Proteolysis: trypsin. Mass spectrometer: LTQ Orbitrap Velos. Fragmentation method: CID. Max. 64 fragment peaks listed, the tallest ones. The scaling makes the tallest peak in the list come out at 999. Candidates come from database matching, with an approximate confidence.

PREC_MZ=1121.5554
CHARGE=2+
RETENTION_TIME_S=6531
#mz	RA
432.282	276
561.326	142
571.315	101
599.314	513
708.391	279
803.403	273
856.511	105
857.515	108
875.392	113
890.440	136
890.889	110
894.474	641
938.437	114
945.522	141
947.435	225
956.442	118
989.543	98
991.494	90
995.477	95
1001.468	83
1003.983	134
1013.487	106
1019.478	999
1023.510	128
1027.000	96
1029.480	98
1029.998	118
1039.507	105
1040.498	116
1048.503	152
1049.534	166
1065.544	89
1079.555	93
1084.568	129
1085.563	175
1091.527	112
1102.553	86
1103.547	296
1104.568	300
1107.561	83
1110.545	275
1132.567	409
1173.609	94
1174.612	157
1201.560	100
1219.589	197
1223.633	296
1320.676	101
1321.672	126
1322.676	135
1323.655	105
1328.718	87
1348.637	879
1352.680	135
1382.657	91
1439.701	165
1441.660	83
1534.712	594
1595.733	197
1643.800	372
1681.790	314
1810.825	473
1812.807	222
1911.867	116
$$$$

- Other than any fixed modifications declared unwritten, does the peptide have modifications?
  Modifications to report: none.

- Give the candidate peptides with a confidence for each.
  1. IAREEGFSEISEWFETLAK, confident

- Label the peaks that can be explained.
  432.282	y4
561.326	y5
571.315	a5
599.314	b5
708.391	y6
803.403	b7
890.440	b8
894.474	y7
947.435	b16-18(2+)
956.442	b16(2+)
1001.468	b9-18
1003.983	b17-18(2+)
1019.478	b9
1023.510	y8
1029.480	y17(2+)
1039.507	b18-18(2+)
1048.503	b18(2+)
1104.568	a10
1110.545	y9
1132.567	b10
1219.589	b11
1223.633	y10
1348.637	b12
1352.680	y11
1439.701	y12
1534.712	b13
1643.800	y14
1681.790	b14
1810.825	b15
1911.867	b16